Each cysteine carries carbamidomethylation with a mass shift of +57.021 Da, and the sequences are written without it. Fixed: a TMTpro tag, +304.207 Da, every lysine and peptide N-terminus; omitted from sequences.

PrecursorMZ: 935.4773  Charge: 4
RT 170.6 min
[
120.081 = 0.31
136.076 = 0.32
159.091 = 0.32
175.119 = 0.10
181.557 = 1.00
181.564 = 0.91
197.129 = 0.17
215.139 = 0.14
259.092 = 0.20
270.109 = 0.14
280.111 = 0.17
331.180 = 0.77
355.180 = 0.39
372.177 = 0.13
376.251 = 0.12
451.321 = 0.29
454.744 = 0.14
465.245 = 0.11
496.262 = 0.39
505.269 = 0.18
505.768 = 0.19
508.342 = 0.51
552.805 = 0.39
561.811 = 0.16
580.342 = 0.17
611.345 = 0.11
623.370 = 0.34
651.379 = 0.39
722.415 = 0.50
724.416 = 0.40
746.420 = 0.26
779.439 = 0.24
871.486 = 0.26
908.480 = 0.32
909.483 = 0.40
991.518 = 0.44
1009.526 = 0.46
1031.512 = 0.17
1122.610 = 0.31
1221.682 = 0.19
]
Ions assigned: 451.321: y(1) +K, 508.342: y(2) +G, 623.370: y(3) +D, 724.416: y(4) +T, 871.486: y(5) +F, 1031.512: y(6) +C, 376.251: b(1) +A, 580.342: b(3) +FG, 651.379: b(4) +A, 722.415: b(5) +A, 779.439: b(6) +G, 908.480: b(7) +E, 1009.526: b(8) +T, 1122.610: b(9) +I, 1221.682: b(10) +V, 991.518: b(8)-H2O, 197.129: internal-TI-H2O, 215.139: internal-TI, 259.092: internal-EE, 372.177: internal-IEE, 120.081: immonium F
Rank 1: AFGAAGETIVIEELLDGEEVSCLCFTDGK (confidence 99%)
PTMs: only the fixed ones; Explained intensity: 48%; From protein: Trifunctional purine biosynthetic protein adenosine-3 (GART, P22102); Protein positions: 179-207; Precursor neutral mass: 3737.880 Da; Residues whose order the peaks leave open: F2-G3, I11-L23

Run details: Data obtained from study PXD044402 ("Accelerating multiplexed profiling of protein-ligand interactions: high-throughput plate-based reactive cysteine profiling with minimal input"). The sample originates from Homo sapiens. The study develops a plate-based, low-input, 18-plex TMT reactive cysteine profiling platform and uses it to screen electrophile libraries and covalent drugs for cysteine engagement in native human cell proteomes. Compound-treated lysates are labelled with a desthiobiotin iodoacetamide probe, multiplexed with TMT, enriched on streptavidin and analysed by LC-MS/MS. Experimental condition: strain: HEK293T; material: cell lysate; extract: DBIA-labelled cysteine peptides, streptavidin enrichment. The protein sample was treated with trypsin for digestion. Instrument = Orbitrap Eclipse; fragmentation = HCD.